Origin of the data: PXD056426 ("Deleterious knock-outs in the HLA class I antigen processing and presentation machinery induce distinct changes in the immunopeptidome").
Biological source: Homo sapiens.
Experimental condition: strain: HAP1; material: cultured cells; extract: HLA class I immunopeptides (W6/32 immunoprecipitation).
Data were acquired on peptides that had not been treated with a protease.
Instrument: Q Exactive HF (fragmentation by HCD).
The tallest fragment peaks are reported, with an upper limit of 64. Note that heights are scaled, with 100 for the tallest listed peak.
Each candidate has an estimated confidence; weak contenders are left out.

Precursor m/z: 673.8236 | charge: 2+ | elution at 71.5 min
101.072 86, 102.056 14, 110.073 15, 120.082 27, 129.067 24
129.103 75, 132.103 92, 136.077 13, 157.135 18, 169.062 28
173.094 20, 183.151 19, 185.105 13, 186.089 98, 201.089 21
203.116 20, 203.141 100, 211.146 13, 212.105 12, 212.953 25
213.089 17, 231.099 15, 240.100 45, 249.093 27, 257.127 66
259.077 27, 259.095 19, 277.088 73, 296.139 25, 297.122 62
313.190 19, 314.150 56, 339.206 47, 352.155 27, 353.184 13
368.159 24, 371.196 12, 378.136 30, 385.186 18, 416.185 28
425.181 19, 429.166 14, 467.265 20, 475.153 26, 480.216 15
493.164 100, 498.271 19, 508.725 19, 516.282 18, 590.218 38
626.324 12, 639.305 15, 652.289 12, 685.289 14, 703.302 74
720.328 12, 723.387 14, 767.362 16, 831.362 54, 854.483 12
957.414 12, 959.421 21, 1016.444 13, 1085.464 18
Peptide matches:
1) M[Oxidation]ETDPLQQGQAL (0.99)
Modifications: oxidation on M1; Monoisotopic mass: 1345.6184 Da; Precursor mass error: +10.6 ppm; Intensity explained: 57%; Cleavages seen: 10 of 11; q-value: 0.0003; Protein: Guanine nucleotide-binding protein-like 3-like protein (GNL3L, Q9NVN8); Organism: Homo sapiens; Measured neutral mass: 1345.633 Da; Residues whose order the peaks leave open: M1-E2
Ions assigned:
493.16: b_4
203.14: y_2
132.10: y_1
101.07: Q immonium
703.30: b_6
277.09: b_2
257.13: internal GQA
314.15: internal QQG
831.36: b_7
339.21: internal PLQ
590.22: b_5
378.14: b_3
259.08: b_2-H2O
249.09: a_2
475.15: b_4-H2O
959.42: b_8
467.27: internal PLQQ
313.19: y_3-H2O
516.28: y_5
385.19: internal QGQA
213.09: b_2-CH4SO
767.36: b_7-CH4SO
639.31: b_6-CH4SO
685.29: b_6-H2O
429.17: b_4-CH4SO
102.06: E immonium
1016.44: b_9
854.48: y_8
371.20: y_4-NH3